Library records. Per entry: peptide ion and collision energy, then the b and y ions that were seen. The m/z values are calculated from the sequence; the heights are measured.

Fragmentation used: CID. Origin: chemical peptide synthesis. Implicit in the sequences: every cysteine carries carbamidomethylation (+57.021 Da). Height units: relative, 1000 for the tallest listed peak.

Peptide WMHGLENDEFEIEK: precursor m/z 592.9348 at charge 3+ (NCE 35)
195.123: 4 y3++,
228.097: 4 b3++,
276.155: 75 y2,
313.149: 12 b5++,
318.127: 7 b2,
333.179: 86 y5++,
377.671: 57 b6++,
389.239: 156 y3,
397.700: 13 y6++,
434.692: 59 b7++,
455.186: 85 b3,
455.214: 85 y7++,
492.206: 321 b8++,
512.207: 188 b4,
512.235: 188 y8++,
518.282: 269 y4,
556.727: 241 b9++,
576.756: 53 y9++,
625.292: 79 b5,
630.261: 77 b10++,
633.298: 6 y10++,
661.809: 19 y11++,
665.350: 1000 y5,
694.782: 91 b11++,
730.339: 51 y12++,
751.324: 60 b12++,
754.334: 181 b6,
794.393: 330 y6,
815.846: 112 b13++,
868.377: 78 b7,
909.420: 186 y7,
983.404: 71 b8,
1023.463: 65 y8,
1112.447: 52 b9,
1152.505: 4 y9,
1259.515: 4 b10,
1322.611: 1 y11,
1388.558: 6 b11,
1501.642: 1 b12

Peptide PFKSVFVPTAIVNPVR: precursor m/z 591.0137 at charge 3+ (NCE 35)
175.119: 7 y1,
186.124: 4 y3++,
187.115: 13 b3++,
243.145: 12 y4++,
245.128: 16 b2,
274.187: 9 y2,
280.166: 2 b5++,
292.679: 15 y5++,
349.221: 10 y6++,
371.240: 118 y3,
373.223: 26 b3,
384.740: 36 y7++,
403.234: 70 b7++,
435.264: 9 y8++,
451.760: 26 b8++,
460.255: 23 b4,
483.790: 1000 y9++,
485.283: 550 y4,
502.284: 62 b9++,
533.324: 33 y10++,
537.803: 312 b10++,
559.324: 46 b5,
584.352: 275 y5,
606.859: 7 y11++,
643.879: 61 b12++,
656.393: 12 y12++,
697.436: 181 y6,
700.900: 59 b13++,
706.392: 74 b6,
749.427: 25 b14++,
763.956: 11 y14++,
768.473: 96 y7,
798.961: 20 b15++,
805.461: 586 b7,
837.490: 4 y15++,
869.520: 40 y8,
902.513: 2 b8,
966.573: 72 y9,
1003.561: 7 b9,
1065.641: 3 y10,
1074.598: 15 b10,
1187.682: 9 b11,
1286.751: 1 b12,
1400.794: 1 b13

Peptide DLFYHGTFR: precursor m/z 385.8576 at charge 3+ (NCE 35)
161.597: 1 y2++,
175.119: 22 y1,
212.121: 5 y3++,
229.118: 1000 b2,
240.632: 5 y4++,
309.161: 219 y5++,
322.187: 21 y2,
338.658: 18 b5++,
367.169: 17 b6++,
376.187: 153 b3,
390.693: 719 y6++,
417.693: 1 b7++,
423.235: 17 y3,
464.227: 121 y7++,
480.257: 248 y4,
491.227: 2 b8++,
520.769: 68 y8++,
539.250: 4 b4,
617.315: 25 y5,
676.309: 2 b5,
780.379: 1 y6

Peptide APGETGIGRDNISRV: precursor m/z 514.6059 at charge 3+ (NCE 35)
169.097: 25 b2,
181.113: 1 y3++,
226.119: 10 b3,
274.187: 7 y2,
294.677: 1 y5++,
352.190: 3 y6++,
355.161: 54 b4,
361.219: 13 y3,
420.222: 10 b9++,
430.241: 10 y7++,
456.209: 70 b5,
458.752: 77 y8++,
474.303: 11 y4,
477.736: 16 b10++,
534.757: 4 b11++,
543.804: 175 y10++,
588.346: 26 y5,
591.299: 11 b12++,
594.328: 241 y11++,
626.314: 9 b7,
658.849: 105 y12++,
683.336: 22 b8,
687.360: 1000 y13++,
703.373: 27 y6,
712.866: 64 b14++,
735.887: 135 y14++,
839.437: 1 b9,
859.474: 3 y7,
916.496: 1 y8,
954.464: 1 b10,
1068.507: 1 b11,
1086.601: 1 y10

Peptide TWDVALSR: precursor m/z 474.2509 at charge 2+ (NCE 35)
175.119: 7 y1,
262.151: 58 y2,
273.174: 1 y5++,
288.134: 445 b2,
330.687: 1 y6++,
375.235: 92 y3,
403.161: 171 b3,
423.727: 27 y7++,
446.272: 258 y4,
502.230: 80 b4,
545.341: 140 y5,
573.267: 45 b5,
660.367: 1000 y6,
686.351: 28 b6,
773.383: 10 b7,
846.447: 9 y7

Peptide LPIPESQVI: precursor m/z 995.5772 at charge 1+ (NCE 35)
324.228: 9 b3,
359.229: 4 y3,
421.281: 5 b4,
446.261: 16 y4,
550.324: 45 b5,
575.304: 2 y5,
637.356: 54 b6,
672.356: 1000 y6,
765.414: 175 b7,
785.440: 81 y7,
864.483: 594 b8,
882.493: 65 y8

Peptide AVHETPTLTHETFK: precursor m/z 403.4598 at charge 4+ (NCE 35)
147.113: 106 y1,
154.589: 7 b3++,
171.113: 175 b2,
198.118: 8 y3++,
219.111: 33 b4++,
221.115: 56 y5+++,
269.635: 453 b5++,
292.492: 31 y7+++,
294.181: 26 y2,
308.172: 111 b3,
318.161: 143 b6++,
326.175: 27 y8+++,
331.169: 109 y5++,
358.526: 1000 y9+++,
363.189: 26 b10+++,
368.685: 174 b7++,
381.693: 388 y6++,
425.227: 19 b8++,
435.222: 11 y11+++,
437.214: 116 b4,
438.235: 653 y7++,
439.886: 31 b12+++,
480.909: 220 y12+++,
488.759: 872 y8++,
488.909: 872 b13+++,
513.932: 166 y13+++,
524.271: 118 y4,
537.285: 905 y9++,
538.262: 529 b5,
544.280: 18 b10++,
635.315: 48 b6,
652.330: 3 y11++,
659.325: 18 b12++,
661.330: 36 y5,
732.859: 8 b13++,
736.362: 16 b7,
762.378: 34 y6,
875.462: 9 y7,
950.494: 2 b9

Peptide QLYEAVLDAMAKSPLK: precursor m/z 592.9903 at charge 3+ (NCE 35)
242.150: 8 b2,
260.197: 1 y2,
322.211: 4 y6++,
357.250: 4 y3,
387.731: 7 y7++,
405.213: 4 b3,
423.249: 47 y8++,
444.282: 38 y4,
480.763: 49 y9++,
537.305: 170 y10++,
572.377: 19 y5,
586.839: 1000 y11++,
605.293: 2 b5,
622.358: 221 y12++,
643.414: 20 y6,
686.879: 206 y13++,
704.361: 5 b6,
710.861: 16 b13++,
759.387: 13 b14++,
768.411: 202 y14++,
774.454: 41 y7,
815.929: 11 b15++,
817.445: 4 b7,
824.953: 19 y15++,
845.491: 6 y8,
932.472: 4 b8,
960.518: 6 y9,
1073.602: 1 y10,
1134.550: 1 b10,
1205.587: 3 b11,
1243.708: 1 y12

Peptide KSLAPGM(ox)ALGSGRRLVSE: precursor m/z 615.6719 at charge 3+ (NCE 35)
216.134: 5 b2,
235.092: 5 y2,
249.158: 1 b5++,
302.177: 1 y5++,
329.218: 8 b3,
334.161: 1 y3,
351.186: 1 b7++,
380.227: 1 y6++,
386.705: 1 b8++,
400.255: 32 b4,
408.738: 1 y7++,
443.247: 1 b9++,
447.245: 1 y4,
452.254: 2 y8++,
480.765: 7 y9++,
497.308: 3 b5,
515.273: 2 b11++,
543.784: 2 b12++,
554.330: 5 b6,
572.825: 18 y11++,
646.343: 3 y12++,
674.854: 8 y13++,
699.885: 2 b14++,
701.365: 2 b7,
723.380: 437 y14++,
756.427: 1 b15++,
758.899: 88 y15++,
759.447: 101 y6,
772.402: 4 b8,
805.962: 1 b16++,
815.441: 270 y16++,
816.469: 45 y7,
858.957: 1000 y17++,
885.486: 3 b9,
942.508: 1 b10,
1029.540: 3 b11,
1073.606: 1 y10

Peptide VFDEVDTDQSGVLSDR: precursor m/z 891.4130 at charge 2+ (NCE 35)
290.146: 36 y2,
362.171: 58 b3,
377.178: 249 y3,
431.225: 2 y8++,
490.262: 564 y4,
491.214: 240 b4,
539.262: 1 y10++,
589.330: 82 y5,
590.282: 188 b5,
596.776: 3 y11++,
646.310: 316 y12++,
646.352: 316 y6,
705.309: 127 b6,
710.831: 20 y13++,
733.384: 396 y7,
768.345: 89 y14++,
806.357: 107 b7,
841.879: 20 y15++,
861.442: 192 y8,
921.384: 111 b8,
976.469: 358 y9,
1049.442: 156 b9,
1077.517: 375 y10,
1136.474: 123 b10,
1192.544: 1000 y11,
1193.496: 427 b11,
1291.612: 217 y12,
1292.564: 440 b12,
1405.648: 207 b13,
1420.655: 51 y13,
1492.680: 41 b14,
1535.682: 84 y14,
1607.707: 27 b15,
1682.750: 1 y15

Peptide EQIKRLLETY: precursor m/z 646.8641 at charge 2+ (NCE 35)
182.081: 5 y1,
258.108: 23 b2,
283.129: 54 y2,
328.198: 1 b5++,
371.193: 7 b3,
397.724: 1 y6++,
412.171: 14 y3,
441.282: 7 b7++,
461.771: 11 y7++,
499.287: 9 b4,
505.803: 39 b8++,
518.313: 27 y8++,
525.255: 27 y4,
556.327: 89 b9++,
582.343: 35 y9++,
638.340: 1000 y5,
655.389: 11 b5,
768.473: 20 b6,
794.441: 75 y6,
881.557: 73 b7,
922.536: 67 y7,
1010.599: 46 b8,
1035.620: 52 y8,
1111.647: 5 b9,
1163.678: 1 y9

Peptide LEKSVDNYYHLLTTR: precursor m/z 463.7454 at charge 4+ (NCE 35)
175.119: 18 y1,
186.118: 4 b3++,
189.111: 6 y3++,
229.634: 9 b4++,
243.134: 251 b2,
245.653: 10 y4++,
247.485: 7 y6+++,
276.167: 30 y2,
279.168: 34 b5++,
302.195: 64 y5++,
336.682: 298 b6++,
356.194: 53 y8+++,
371.229: 236 b3,
377.214: 374 y3,
393.703: 34 b7++,
394.208: 88 y9+++,
417.200: 194 b10+++,
432.551: 11 y10+++,
452.256: 750 y7++,
458.261: 25 b4,
465.574: 1 y11+++,
475.235: 47 b8++,
490.298: 375 y4,
492.589: 48 b12+++,
494.584: 7 y12+++,
526.272: 48 b13+++,
533.788: 756 y8++,
557.329: 83 b5,
590.809: 1000 y9++,
603.382: 247 y5,
625.296: 365 b10++,
648.323: 206 y10++,
672.356: 127 b6,
681.838: 76 b11++,
697.857: 40 y11++,
738.380: 22 b12++,
740.441: 59 y6,
741.373: 276 y12++,
786.399: 48 b7,
788.904: 13 b13++,
805.420: 5 y13++,
839.428: 1 b14++,
903.505: 21 y7,
949.463: 11 b8,
1066.568: 1 y8,
1112.526: 6 b9